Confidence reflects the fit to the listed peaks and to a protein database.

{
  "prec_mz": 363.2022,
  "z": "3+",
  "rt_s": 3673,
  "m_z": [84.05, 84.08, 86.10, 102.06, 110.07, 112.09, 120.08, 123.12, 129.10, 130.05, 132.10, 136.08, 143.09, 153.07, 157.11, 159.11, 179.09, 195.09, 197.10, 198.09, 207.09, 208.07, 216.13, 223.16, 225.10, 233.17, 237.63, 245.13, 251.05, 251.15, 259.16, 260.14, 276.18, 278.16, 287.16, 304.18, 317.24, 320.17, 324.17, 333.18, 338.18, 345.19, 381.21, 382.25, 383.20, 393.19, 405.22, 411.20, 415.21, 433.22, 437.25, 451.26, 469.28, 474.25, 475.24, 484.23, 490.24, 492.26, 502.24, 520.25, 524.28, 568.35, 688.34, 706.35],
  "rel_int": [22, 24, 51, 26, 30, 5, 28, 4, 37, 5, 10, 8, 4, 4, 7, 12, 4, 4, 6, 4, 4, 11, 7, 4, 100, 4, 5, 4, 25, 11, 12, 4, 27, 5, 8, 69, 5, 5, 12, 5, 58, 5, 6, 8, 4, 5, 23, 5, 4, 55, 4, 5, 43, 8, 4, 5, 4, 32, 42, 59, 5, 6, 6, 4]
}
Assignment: RFESVSHLI
P(correct): 99%
Modified residues: none; Chemical formula: C49H78N14O14; Monoisotopic mass: 1086.5822 Da; Precursor mass error: +2.4 ppm; Bond coverage: 6 of 8; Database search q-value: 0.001; From protein: SHC-transforming protein 1 (SHC1, P29353); Taxon: Homo sapiens; Measured neutral mass: 1086.585 Da; Order taken from the database: R1-F2, H7-L8
Labelled peaks:
immonium E-H2O 84.05
immonium L/I 86.10
immonium E 102.06
immonium H 110.07
immonium R-NH3 112.09
immonium F 120.08
y1 132.10
internal-SH-CO 197.10
internal-SH-H2O 207.09
internal-SH 225.10
a2 276.18
b2 304.18
internal-SHL-H2O 320.17
internal-VSH 324.17
internal-SHL 338.18
y3 382.25
a3 405.22
internal-SVSH 411.20
b3-H2O 415.21
b3 433.22
internal-VSHL 437.25
y4-H2O 451.26
y4 469.28
a4 492.26
b4-H2O 502.24
b4 520.25
y5 568.35
b6-H2O 688.34

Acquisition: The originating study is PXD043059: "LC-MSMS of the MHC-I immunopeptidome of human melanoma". The biological source of the sample is Homo sapiens. The spectra come from peptides that were not subjected to protease digestion. The peptides were measured on orbitrap.